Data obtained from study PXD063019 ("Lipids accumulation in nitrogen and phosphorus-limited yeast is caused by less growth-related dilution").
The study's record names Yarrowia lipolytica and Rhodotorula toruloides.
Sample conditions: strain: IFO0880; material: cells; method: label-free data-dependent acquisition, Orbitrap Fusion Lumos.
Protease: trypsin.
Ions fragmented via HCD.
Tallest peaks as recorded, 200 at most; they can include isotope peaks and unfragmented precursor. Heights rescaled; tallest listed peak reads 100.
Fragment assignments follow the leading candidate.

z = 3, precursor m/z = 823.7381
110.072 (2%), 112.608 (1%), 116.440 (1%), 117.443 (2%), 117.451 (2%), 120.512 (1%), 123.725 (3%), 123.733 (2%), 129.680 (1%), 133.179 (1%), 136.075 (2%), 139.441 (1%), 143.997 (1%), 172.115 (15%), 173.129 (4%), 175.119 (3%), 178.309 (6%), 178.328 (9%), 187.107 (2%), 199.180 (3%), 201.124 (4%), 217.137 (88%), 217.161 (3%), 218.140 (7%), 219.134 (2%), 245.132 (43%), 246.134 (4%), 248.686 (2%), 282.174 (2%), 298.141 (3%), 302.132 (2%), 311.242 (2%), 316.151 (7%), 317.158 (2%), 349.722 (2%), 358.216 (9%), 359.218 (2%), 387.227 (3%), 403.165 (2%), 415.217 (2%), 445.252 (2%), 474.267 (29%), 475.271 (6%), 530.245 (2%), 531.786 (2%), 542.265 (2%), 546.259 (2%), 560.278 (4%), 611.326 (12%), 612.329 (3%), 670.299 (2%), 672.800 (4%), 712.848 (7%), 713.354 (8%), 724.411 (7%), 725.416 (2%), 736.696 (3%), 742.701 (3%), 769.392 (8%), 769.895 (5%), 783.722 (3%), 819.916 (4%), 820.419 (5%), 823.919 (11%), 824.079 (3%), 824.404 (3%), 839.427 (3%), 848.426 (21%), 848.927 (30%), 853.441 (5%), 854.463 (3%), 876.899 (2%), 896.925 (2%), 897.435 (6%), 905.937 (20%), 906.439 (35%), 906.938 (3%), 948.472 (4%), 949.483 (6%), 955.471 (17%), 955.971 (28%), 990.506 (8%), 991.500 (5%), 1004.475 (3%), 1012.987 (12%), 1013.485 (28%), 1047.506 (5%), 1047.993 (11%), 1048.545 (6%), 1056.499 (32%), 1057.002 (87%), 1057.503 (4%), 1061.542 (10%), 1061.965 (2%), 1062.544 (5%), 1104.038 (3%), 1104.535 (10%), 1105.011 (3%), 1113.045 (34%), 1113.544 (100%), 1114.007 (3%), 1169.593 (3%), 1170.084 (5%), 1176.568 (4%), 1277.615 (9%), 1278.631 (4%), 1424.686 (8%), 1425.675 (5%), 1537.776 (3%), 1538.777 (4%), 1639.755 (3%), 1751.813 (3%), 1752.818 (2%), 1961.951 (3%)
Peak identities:
  175.119 y1
  474.267 y4
  611.326 y5
  724.411 y6
  990.506 y8
  1061.542 y9
  1176.568 y10
  1277.615 y11
  1424.686 y12
  712.848 y12++
  1537.776 y13
  769.392 y13++
  819.916 y14++
  848.426 y15++
  905.937 y16++
  955.471 y17++
  1012.987 y18++
  1056.499 y19++
  1113.045 y20++
  1169.593 y21++
  245.132 b2
  358.216 b3
  445.252 b4
  560.278 b5
  839.427 y15-H2O++
  896.925 y16-H2O++
  897.435 y16-NH3++
  1004.475 y18-NH3++
  1047.506 y19-H2O++
  1047.993 y19-NH3++
  1104.038 y20-H2O++
  1104.535 y20-NH3++
  542.265 b5-H2O
  217.137 a2
  173.129 LS-CO internal
  201.124 LS internal
  298.141 LSD-H2O internal
  302.132 SDV internal
  316.151 LSD internal
  415.217 LSDV internal
  110.072 imm(H)
  218.140 a2 isotope
  246.134 b2 isotope
  359.218 b3 isotope
  475.271 y4 isotope
  612.329 y5 isotope
  713.354 y12++ isotope
  725.416 y6 isotope
  769.895 y13++ isotope
  820.419 y14++ isotope
  848.927 y15++ isotope
  906.439 y16++ isotope
  906.938 y16++ 2nd isotope
  955.971 y17++ isotope
  991.500 y8 isotope
  1062.544 y9 isotope
  1170.084 y21++ isotope
  1538.777 y13 isotope
Putative peptide: MILSDVDGTLFTDAHELHPTTR
Confidence: 0.99
Formula: C107H169N29O36S
Precursor mass error: -3.3 ppm
Explained intensity: 62%
Bonds covered: 18 of 21
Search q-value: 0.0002
Observed mass: 2468.192 Da